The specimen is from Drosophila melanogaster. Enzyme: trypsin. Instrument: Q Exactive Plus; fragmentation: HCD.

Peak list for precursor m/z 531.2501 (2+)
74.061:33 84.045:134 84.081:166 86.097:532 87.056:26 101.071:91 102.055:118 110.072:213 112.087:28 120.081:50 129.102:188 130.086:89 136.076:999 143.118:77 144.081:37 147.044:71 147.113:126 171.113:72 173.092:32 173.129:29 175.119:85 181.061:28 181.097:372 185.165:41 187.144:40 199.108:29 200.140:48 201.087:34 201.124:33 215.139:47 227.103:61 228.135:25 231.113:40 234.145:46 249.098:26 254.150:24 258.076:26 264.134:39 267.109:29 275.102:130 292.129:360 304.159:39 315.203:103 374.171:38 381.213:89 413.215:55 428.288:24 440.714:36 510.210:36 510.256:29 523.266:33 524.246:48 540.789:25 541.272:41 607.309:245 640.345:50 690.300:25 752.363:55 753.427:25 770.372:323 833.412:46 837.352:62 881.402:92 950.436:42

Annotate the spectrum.
- y1, 147.113
- y2, 234.145
- y3, 381.213
- y4, 510.256
- y5, 607.309
- y5^2+, 304.159
- y6, 770.372
- b2, 292.129
- y1-H2O, 129.102
- y1-NH3, 130.086
- y6-H2O, 752.363
- y7-NH3, 881.402
- y7-H2O^2+, 440.714
- b2-NH3, 275.102
- a2, 264.134
- int(PE-CO), 199.108
- int(PE), 227.103
- int(PEF), 374.171
- imm E-H2O, 84.045
- imm K-NH3, 84.081
- imm Q, 101.071
- imm E, 102.055
- imm F, 120.081
- imm Y, 136.076

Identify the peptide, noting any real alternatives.
YQYPEFSK
ID confidence: 0.99

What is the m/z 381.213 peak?
The peak at m/z 381.213 is y3: the last 3 residues (FSK), charge 1+.

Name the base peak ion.
m/z 136.076, ion imm Y, the immonium ion of tyrosine.

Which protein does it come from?
Probable ubiquitin carboxyl-terminal hydrolase FAF (faf, P55824), residues 2310 to 2317.